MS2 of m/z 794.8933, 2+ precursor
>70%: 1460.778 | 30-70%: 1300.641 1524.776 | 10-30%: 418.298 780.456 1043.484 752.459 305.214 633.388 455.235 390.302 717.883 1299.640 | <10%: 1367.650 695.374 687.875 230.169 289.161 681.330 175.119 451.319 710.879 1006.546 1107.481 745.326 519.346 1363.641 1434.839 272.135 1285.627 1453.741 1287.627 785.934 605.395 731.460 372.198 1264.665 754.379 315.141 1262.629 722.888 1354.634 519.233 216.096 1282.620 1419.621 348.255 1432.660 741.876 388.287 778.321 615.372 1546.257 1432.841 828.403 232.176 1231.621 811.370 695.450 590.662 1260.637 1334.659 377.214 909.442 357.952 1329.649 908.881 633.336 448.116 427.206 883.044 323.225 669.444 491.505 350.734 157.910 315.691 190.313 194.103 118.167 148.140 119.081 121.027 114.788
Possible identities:
  (+304.21)-LTNFPEM(+15.99)M(+15.99)NR | firm, 99%
Mass error: +0.7 ppm
Matched intensity: 26%
Bonds covered: 7 of 9
Source protein: COP9 signalosome complex subunit 2 (Cops2, P61202)
Residues: 82-91
Taxon: Mus musculus
Neutral mass: 1587.772 Da
Peak labels:
175.119 y_1
272.135 y_2-17
289.161 y_2
305.214 cleaved tag
372.198 y_3-64
390.302 a_1
418.298 b_1
519.233 y_4-64
519.346 b_2
605.395 a_3
615.372 b_3-18
633.388 b_3
745.326 y_6-64
752.459 a_4
780.456 b_4
1006.546 b_6
1107.481 y_9-64
1282.620 b_8-18

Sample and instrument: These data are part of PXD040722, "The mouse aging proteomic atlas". Sample source (organism): Mus musculus. Proteins were subjected to digestion with trypsin. Instrument used: Orbitrap Fusion Lumos.